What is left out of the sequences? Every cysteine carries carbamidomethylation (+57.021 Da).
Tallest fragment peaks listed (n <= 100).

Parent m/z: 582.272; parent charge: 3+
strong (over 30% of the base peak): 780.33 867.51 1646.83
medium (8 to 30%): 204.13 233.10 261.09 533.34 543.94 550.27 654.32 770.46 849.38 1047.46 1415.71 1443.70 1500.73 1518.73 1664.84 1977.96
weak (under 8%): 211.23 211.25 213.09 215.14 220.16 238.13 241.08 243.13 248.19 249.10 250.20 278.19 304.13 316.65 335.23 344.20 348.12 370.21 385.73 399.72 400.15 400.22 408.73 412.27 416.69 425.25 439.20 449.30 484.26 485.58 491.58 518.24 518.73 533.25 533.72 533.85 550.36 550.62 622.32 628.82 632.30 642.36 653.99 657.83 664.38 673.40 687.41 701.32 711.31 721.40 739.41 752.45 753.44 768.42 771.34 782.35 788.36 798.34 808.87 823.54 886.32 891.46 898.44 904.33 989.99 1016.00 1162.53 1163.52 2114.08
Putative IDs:
#1 (-17.03)-QEEQRGS(+79.97)PPLRAEGK (prob. 99%)
Mods: cyclisation to pyroglutamate on the N-terminus and phosphorylation on S7 | Molecular formula: C69H114N23O28P | Matched intensity: 31% | Cleavages seen: 6 of 14 | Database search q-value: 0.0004 | Neutral mass: 1743.794 Da | Order not fixed by the main ion series: Q1-E2, E3-G6, L10-E13, G14-K15
Ions assigned: b7-H3PO4 at 780.33, y8 at 867.51, b13-H3PO4 at 1443.70, y7 at 770.46, b14-H3PO4 at 1500.73, y2 at 204.13, b2 at 241.08, y7-NH3 at 753.44, y7-H2O at 752.45, y7²⁺ at 385.73, b13²⁺ at 771.34, y6 at 673.40, int(PPLRAE) at 664.38, y14-NH3²⁺ at 808.87, y8-H2O²⁺ at 425.25, b11-H3PO4²⁺ at 622.32, b6 at 711.31, b8-H3PO4²⁺ at 439.20, a2 at 213.09, b12-H3PO4²⁺ at 657.83

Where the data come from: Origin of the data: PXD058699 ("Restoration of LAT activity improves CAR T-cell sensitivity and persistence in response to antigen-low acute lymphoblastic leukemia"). Material from Homo sapiens was analysed. Proteolysis: trypsin. Instrument used: Q Exactive HF-X. Fragment m/z values are singly charged equivalents where a charge could be assigned, and as recorded otherwise.